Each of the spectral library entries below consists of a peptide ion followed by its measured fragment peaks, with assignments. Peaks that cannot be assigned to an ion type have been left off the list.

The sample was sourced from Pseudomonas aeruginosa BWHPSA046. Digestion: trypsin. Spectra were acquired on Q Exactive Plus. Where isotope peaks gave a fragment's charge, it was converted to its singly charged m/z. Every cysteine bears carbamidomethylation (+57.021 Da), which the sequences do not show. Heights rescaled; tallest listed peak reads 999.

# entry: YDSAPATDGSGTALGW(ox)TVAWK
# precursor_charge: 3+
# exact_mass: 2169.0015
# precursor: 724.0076
|| mass || Rel. Int. || assignment ||
|| 788.408 || 999 || y6-H2O ||
|| 863.439 || 821 || y7 ||
|| 279.097 || 330 || b2 ||
|| 348.119 || 270 || b3-H2O ||
|| 366.128 || 194 || b3 ||
|| 976.529 || 190 || y8 ||
|| 159.092 || 185 || imm(W) ||
|| 419.156 || 184 || b4-H2O ||
|| 251.103 || 167 || a2 ||
|| 806.417 || 164 || y6 ||
|| 845.424 || 141 || y7-H2O ||
|| 385.171 || 141 || int. PATD ||
|| 1105.442 || 127 || b12-H2O ||
|| 404.230 || 126 || y3 ||
|| 333.191 || 121 || y2 ||
|| 1047.560 || 101 || y9 ||
|| 1715.841 || 99 || y17-H2O ||
|| 437.168 || 92 || b4 ||
|| 867.428 || 87 || y17++ ||
|| 270.145 || 58 || int. PAT ||
|| 169.097 || 57 || int. AP ||
|| 1194.485 || 47 || b13 ||
|| 503.298 || 44 || y4 ||
|| 1176.470 || 43 || b13-H2O ||
|| 604.349 || 41 || y5 ||
|| 252.134 || 40 || int. PAT-H2O ||
|| 1349.684 || 40 || y13 ||
$$$$
Certainty: 90%

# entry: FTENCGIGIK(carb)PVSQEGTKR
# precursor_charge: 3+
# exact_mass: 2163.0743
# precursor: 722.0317
|| mass || Rel. Int. || assignment ||
|| 1001.537 || 999 || y9 ||
|| 805.418 || 172 || y7 ||
|| 1172.641 || 125 || y10 ||
|| 221.128 || 121 || a2 ||
|| 1342.743 || 106 || y12 ||
|| 231.114 || 75 || b2-H2O ||
|| 249.123 || 62 || b2 ||
|| 1898.942 || 60 || y17-NH3 ||
|| 1786.927 || 51 || y16 ||
|| 1512.847 || 46 || y14 ||
|| 1495.820 || 43 || y14-NH3 ||
|| 175.119 || 43 || y1 ||
|| 578.311 || 40 || y10-NH3++ ||
|| 360.156 || 40 || b3-H2O ||
|| 992.457 || 36 || b9 ||
|| 904.483 || 36 || y8 ||
|| 169.133 || 33 || int. PV-CO ||
|| 590.324 || 28 || y5 ||
|| 461.283 || 25 || y4 ||
|| 275.082 || 25 || int. NC ||
|| 663.361 || 23 || y12-NH3++ ||
|| 1155.617 || 23 || y10-NH3 ||
|| 885.449 || 22 || y16-NH3++ ||
|| 958.492 || 22 || y17++ ||
|| 492.208 || 21 || b4 ||
|| 984.508 || 21 || y9-NH3 ||
|| 718.383 || 20 || y6 ||
|| 836.943 || 17 || y15++ ||
|| 342.215 || 17 || int. GIK(carb) ||
|| 1655.854 || 16 || y15-NH3 ||
|| 879.370 || 15 || b8 ||
|| 226.082 || 15 || int. EN-H2O ||
|| 403.209 || 14 || y7++ ||
|| 244.095 || 12 || int. EN ||
|| 1325.711 || 12 || y12-NH3 ||
|| 197.129 || 11 || int. PV ||
|| 332.103 || 11 || int. NCG ||
$$$$
Certainty: 90%

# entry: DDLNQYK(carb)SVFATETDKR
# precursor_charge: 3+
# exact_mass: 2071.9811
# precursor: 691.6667
|| mass || Rel. Int. || assignment ||
|| 820.417 || 999 || y7 ||
|| 967.484 || 929 || y8 ||
|| 303.214 || 759 || y2 ||
|| 749.380 || 758 || y6 ||
|| 1487.749 || 409 || y12 ||
|| 1153.598 || 395 || y10 ||
|| 231.061 || 303 || b2 ||
|| 175.119 || 279 || y1 ||
|| 375.198 || 257 || y6++ ||
|| 577.297 || 234 || y10++ ||
|| 808.412 || 229 || y13++ ||
|| 484.249 || 178 || y8++ ||
|| 203.067 || 169 || a2 ||
|| 519.291 || 164 || y4 ||
|| 410.712 || 161 || y7++ ||
|| 662.839 || 132 || y11++ ||
|| 1307.677 || 113 || y11-NH3 ||
|| 158.092 || 92 || y1-NH3 ||
$$$$
Certainty: 90%